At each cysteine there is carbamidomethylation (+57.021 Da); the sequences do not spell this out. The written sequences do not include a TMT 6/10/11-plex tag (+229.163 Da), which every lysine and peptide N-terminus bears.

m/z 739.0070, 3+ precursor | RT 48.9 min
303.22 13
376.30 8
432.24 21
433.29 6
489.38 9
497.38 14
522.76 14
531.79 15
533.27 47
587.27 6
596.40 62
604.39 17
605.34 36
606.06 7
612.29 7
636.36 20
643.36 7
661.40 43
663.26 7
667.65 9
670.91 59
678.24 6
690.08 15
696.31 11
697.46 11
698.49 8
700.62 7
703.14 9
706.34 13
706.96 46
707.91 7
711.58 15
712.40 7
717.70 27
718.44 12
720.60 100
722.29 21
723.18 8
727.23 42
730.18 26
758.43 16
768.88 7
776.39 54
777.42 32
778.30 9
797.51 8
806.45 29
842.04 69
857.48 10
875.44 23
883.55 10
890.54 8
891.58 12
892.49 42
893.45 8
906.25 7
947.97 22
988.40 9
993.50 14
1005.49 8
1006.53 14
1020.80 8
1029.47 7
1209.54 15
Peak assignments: 303.22 (y2+), 432.24 (y3+), 533.27 (y4+), 604.39 (y5+), 661.40 (y6+), 776.39 (y7+), 875.44 (y8+), 1006.53 (y9+), 678.24 (b4+), 993.50 (b7+), 497.38 (b7++), 1209.54 (b9+), 605.34 (b9++), 670.91 (b10++), 720.60 (b11++), 806.45 (b13++), 842.04 (b14++), 587.27 (y5-NH3+), 643.36 (y6-H2O+), 758.43 (y7-H2O+), 857.48 (y8-H2O+), 596.40 (b9-H2O++), 768.88 (b12-H2O++), 797.51 (b13-H2O++), 883.55 (b15-H2O++), 947.97 (b16-H2O++), 711.58 (b11-H2O++ or y13-NH3++), 892.49 (b6+ or b15++), 433.29 (y3+ M+1)
Peptide matches:
1. M(ox)AETVDTSEMVN(deam)GATEQR (prob. 99%)
Modified residues: oxidation on M1 and deamidation on N12; Elemental formula: C85[13C]4H148N23[15N]O37S2; Theoretical neutral mass: 2213.9983 Da; Error: +0.4 ppm; Share of listed intensity explained: 62%; Bond coverage: 10 of 17; Source protein: Spectrin beta chain, non-erythrocytic 1 (SPTBN1, Q01082); Organism: Homo sapiens; Order taken from the database: M1-T4, V5-T7, S8-E9, Q17-R18

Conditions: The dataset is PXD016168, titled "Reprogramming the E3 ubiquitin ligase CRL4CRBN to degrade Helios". The sample is from Homo sapiens. Sample conditions: run type: fraction series; strain: Jurkat; material: cells; health: T-cell acute lymphoblastic leukemia cell line; time: 4 hours; tmt channels: vehicle (DMSO) x3, ALV1 1 µM, ALV2 1 µM; fraction: 8. Cleavage enzyme: trypsin. Spectra were recorded on Orbitrap Fusion Lumos using CID fragmentation. Fragments were measured at unit resolution, so match them within 0.5 m/z.